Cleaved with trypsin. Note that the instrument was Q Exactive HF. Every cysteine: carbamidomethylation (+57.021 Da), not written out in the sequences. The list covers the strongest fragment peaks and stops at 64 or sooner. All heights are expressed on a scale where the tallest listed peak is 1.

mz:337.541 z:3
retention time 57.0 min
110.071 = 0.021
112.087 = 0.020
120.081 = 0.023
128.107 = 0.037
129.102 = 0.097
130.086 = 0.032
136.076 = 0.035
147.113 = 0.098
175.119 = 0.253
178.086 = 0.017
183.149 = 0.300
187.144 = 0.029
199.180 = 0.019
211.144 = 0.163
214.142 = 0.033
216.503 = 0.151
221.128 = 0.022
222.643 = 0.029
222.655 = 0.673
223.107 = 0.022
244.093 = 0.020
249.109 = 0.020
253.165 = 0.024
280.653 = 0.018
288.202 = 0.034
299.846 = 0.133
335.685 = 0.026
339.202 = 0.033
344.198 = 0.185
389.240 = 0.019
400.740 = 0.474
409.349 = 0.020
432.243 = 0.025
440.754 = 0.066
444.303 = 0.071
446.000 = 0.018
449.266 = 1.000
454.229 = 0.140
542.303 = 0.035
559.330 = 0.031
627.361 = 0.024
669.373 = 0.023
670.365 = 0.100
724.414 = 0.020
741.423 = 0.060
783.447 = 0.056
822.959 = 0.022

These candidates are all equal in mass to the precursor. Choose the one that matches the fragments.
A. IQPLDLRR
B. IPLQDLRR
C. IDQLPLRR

B fits best.

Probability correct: 99%
Identified fragments:
  449.266 y7 2+
  222.655 y3 2+
  400.740 y6 2+
  183.149 a2
  175.119 y1
  344.198 y5 2+
  211.144 b2
  454.229 int. PLQD
  299.846 y7 3+
  670.365 y5-NH3
  444.303 y3
  440.754 y7-NH3 2+
  783.447 y6-NH3
  542.303 y4-NH3
  339.202 int. PLQ
  214.142 y3-NH3 2+
  559.330 y4
  335.685 y5-NH3 2+
  669.373 y5-H2O
  244.093 int. QD
  112.087 immonium R-NH3